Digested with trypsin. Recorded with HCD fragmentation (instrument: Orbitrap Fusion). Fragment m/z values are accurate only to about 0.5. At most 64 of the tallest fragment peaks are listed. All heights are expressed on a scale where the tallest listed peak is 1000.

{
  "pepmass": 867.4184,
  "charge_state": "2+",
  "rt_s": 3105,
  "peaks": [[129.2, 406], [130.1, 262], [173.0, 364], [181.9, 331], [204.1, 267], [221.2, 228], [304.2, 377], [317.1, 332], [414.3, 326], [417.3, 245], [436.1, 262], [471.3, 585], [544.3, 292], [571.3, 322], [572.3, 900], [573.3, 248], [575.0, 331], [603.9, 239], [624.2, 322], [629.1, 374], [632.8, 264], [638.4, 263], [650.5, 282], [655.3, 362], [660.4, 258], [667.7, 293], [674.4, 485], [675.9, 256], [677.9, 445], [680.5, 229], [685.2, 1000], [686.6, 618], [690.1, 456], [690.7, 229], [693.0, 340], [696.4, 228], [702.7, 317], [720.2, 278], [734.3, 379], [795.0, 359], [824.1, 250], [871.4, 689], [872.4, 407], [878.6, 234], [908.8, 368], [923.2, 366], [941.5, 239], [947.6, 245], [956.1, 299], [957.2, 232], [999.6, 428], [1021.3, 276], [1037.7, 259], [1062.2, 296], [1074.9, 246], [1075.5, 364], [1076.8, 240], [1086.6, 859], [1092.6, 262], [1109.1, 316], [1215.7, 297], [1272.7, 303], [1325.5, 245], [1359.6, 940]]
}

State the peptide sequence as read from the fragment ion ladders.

For precursor m/z 867.4184 and charge 2+: neutral mass 1732.822 Da.

With water plus a proton (19.018) as the starting point, the y ladder from the C-terminus reads:
y 317.1: +298.1 = a gap that this step does not resolve
y 414.3: +97.2 = P
y 471.3: +57.0 = G
y 572.3: +101.0 = T
y 685.2: +112.9 = L/I
y 871.4: +186.2 = W
y 999.6: +128.2 = K/Q
y 1086.6: +87.0 = S
y 1215.7: +129.1 = E
y 1272.7: +57.0 = G
y 1359.6: +86.9 = S
MH+ - last y ion: 374.2 = a gap that this step does not resolve

For the b series, read from the N-terminus and start from a proton (1.007):
b2 173.0: +172.0 = possibly A + T, or D + G (order not shown)
b3 304.2: +131.2 = M

Between the cleavages of b 304.2 and y 1359.6, by the precursor mass: 71.0 = A

What the steps support is {172.0}MASGES(K/Q)WLTGP{298.1}; they leave the rest open. I and L are not distinguished.

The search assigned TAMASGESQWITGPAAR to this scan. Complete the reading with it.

172.0: TA, 172.085 by calculation
298.1: AAR, 298.175 by calculation
Peptide mass: 1732.820 Da (calculated).

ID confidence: very strong, 99%
Assigned peaks: 317.1 -> y3, 414.3 -> y4, 471.3 -> y5, 572.3 -> y6, 685.2 -> y7, 871.4 -> y8, 999.6 -> y9, 1086.6 -> y10, 1215.7 -> y11, 1272.7 -> y12, 1359.6 -> y13, 680.5 -> y13++, 173.0 -> b2, 304.2 -> b3, 573.3 -> y6 13C, 872.4 -> y8 13C